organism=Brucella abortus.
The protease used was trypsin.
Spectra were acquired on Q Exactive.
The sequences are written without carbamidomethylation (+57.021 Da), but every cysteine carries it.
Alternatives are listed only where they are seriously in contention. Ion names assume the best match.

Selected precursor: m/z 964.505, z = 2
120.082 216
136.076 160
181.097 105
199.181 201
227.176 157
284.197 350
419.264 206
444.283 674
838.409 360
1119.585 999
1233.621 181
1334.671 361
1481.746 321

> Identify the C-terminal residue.
Lysine, symbol K.

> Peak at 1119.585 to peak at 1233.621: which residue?
For a gap of 114.036, the match is asparagine (N), with residue mass 114.043.

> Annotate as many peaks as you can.
444.283  y4
838.409  y7 +CAY
1119.585  y10 +PAI
1233.621  y11 +N
1334.671  y12 +T
1481.746  y13 +F
227.176  b2 +LL
284.197  b3 +G
199.181  a2
120.082  Imm-F
136.076  Imm-Y

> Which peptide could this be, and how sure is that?
LLGYFTNPAICAYPTVK
Match probability: 0.99

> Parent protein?
Lipoprotein (BruAb1_0813, Q57DV4), residues 104 to 120.

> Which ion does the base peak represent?
The identity of the m/z 1119.585 peak is y10: the last 10 residues (PAICAYPTVK), charge 1+.

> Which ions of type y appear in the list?
y4, y7, y10, y11, y12 and y13.

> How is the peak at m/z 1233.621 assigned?
m/z 1233.621 is assigned as y11, that is, the last 11 residues (NPAICAYPTVK), charge 1+.